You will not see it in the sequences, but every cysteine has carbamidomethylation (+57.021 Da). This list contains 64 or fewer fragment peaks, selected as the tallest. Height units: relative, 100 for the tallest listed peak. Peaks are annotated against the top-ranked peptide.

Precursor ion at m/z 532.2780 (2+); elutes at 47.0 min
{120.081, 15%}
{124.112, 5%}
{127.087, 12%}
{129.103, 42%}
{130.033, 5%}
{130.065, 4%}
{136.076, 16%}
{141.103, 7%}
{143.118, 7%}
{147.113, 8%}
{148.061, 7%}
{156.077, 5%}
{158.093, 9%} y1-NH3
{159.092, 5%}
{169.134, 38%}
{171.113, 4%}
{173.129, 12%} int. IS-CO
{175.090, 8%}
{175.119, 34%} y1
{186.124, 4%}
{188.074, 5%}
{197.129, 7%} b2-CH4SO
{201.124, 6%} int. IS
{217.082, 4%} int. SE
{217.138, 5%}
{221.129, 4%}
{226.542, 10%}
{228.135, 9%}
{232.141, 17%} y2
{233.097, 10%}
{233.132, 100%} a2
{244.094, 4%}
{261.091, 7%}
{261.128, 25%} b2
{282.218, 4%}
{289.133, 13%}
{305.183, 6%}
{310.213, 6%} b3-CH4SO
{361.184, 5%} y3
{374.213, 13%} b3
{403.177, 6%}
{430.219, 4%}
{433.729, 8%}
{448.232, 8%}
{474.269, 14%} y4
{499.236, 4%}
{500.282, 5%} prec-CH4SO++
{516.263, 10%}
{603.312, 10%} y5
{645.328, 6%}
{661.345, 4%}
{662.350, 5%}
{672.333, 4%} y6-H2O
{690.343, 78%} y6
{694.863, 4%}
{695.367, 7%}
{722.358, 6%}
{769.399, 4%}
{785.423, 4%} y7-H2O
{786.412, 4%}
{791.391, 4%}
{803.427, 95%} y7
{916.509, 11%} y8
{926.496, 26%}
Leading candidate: M(+15.99)IISELEGR (99%)
PTMs: oxidation on M1 | Elemental formula: C44H78N12O16S | Monoisotopic mass: 1062.5379 Da | Mass error: +3.3 ppm | Intensity explained: 55% | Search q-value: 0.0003 | Species: Fervidobacterium pennivorans | Neutral mass: 1062.541 Da | Residues whose order the peaks leave open: none

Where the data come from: The sample material stems from Fervidobacterium pennivorans DSM 9078. The sample: strain: DSM 9078; genome: CP003260. The digesting enzyme was trypsin. MS used: Orbitrap Exploris 480.